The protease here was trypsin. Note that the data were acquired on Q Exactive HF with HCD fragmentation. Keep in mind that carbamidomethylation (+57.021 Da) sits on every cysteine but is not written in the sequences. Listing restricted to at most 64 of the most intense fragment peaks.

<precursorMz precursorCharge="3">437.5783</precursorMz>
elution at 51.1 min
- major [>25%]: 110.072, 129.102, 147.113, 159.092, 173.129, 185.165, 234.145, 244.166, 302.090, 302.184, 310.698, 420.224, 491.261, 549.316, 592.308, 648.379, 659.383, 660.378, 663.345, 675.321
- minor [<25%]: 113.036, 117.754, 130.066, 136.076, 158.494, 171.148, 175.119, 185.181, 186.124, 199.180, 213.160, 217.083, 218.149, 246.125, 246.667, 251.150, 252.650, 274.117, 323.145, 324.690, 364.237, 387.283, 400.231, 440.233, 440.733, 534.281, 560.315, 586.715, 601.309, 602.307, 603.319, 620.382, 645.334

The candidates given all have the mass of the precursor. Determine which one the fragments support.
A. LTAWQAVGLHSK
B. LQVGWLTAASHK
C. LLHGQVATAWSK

C: LLHGQVATAWSK. In terms of matched b and y ions, the counts are 2 for A, 1 for B and 10 for C.

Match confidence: 99%
Annotation: 110.072: immonium H, 129.102: y(1)-H2O, 147.113: y(1), 159.092: immonium W, 199.180: a(2), 234.145: y(2), 246.125: int WS-CO, 251.150: int LH, 274.117: int WS, 323.145: int HGQ, 324.690: b(6)^2+, 364.237: b(3), 420.224: y(3), 491.261: y(4), 549.316: b(5), 592.308: y(5), 645.334: y(6)-H2O, 648.379: b(6), 663.345: y(6)